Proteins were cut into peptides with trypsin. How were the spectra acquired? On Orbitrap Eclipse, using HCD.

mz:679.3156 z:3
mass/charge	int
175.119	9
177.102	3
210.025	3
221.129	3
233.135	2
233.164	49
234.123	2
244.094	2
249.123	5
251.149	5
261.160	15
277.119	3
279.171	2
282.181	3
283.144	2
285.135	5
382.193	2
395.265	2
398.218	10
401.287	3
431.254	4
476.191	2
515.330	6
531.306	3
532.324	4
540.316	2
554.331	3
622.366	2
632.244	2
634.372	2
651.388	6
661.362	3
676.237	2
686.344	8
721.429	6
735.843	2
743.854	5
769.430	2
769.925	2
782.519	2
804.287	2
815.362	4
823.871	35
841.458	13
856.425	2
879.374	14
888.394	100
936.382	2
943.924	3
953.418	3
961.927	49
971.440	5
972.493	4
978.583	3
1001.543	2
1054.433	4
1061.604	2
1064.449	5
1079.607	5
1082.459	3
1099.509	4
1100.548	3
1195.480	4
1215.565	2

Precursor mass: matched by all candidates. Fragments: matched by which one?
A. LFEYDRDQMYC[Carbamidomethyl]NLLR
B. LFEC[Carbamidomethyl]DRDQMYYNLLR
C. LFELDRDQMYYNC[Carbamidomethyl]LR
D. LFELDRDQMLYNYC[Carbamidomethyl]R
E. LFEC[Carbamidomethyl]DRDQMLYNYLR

Candidate B, LFEC[Carbamidomethyl]DRDQMYYNLLR. b and y ions matched in the spectrum: 7 for A, 16 for B, 5 for C, 5 for D and 14 for E.

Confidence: near certain
Ion assignments: 175.12 -> y(1), 233.16 -> a(2), 244.09 -> int(DQ), 249.12 -> int(FE-CO), 261.16 -> b(2), 277.12 -> int(FE), 401.29 -> y(3), 515.33 -> y(4), 661.36 -> y(5)-NH3, 686.34 -> y(10)²⁺, 743.85 -> y(11)²⁺, 815.36 -> y(12)-NH3²⁺, 823.87 -> y(12)²⁺, 841.46 -> y(6), 879.37 -> y(13)-H2O²⁺, 888.39 -> y(13)²⁺, 936.38 -> b(7), 953.42 -> y(14)-NH3²⁺, 961.93 -> y(14)²⁺, 972.49 -> y(7), 1064.45 -> b(8), 1100.55 -> y(8), 1195.48 -> b(9), 1215.57 -> y(9)